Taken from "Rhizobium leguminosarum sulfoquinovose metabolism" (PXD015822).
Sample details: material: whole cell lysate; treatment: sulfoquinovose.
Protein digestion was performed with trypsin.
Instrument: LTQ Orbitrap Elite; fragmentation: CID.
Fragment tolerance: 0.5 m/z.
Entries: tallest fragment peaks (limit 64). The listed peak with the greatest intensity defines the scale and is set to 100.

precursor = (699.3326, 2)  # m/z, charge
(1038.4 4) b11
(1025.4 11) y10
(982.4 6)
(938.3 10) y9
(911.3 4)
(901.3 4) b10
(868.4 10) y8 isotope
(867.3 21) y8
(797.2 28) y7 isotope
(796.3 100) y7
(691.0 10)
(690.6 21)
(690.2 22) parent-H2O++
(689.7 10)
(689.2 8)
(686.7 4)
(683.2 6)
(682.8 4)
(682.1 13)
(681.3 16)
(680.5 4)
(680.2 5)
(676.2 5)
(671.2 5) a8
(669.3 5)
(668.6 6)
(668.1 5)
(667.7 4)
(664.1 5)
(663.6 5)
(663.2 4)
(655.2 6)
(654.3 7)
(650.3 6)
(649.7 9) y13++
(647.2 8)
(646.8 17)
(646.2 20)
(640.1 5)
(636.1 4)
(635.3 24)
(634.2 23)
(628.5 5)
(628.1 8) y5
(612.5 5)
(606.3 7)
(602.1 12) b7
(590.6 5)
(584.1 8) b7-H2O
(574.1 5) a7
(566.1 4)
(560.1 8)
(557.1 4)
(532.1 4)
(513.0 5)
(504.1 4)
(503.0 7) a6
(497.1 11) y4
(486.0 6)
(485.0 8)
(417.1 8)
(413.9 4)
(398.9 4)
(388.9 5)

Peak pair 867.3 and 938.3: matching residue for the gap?
The gap comes to 71.0. The residue that fits is alanine (A), residue mass 71.0.

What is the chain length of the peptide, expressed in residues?
14 residues in total.

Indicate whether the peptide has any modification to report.
None to report.

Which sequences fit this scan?
VSGESAAPAMHQGR, 0.99

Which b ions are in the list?
b7, b10 and b11.

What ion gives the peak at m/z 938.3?
The ion at m/z 938.3 is y9, corresponding to the last 9 residues (AAPAMHQGR), charge 1+.

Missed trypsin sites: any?
Zero missed sites.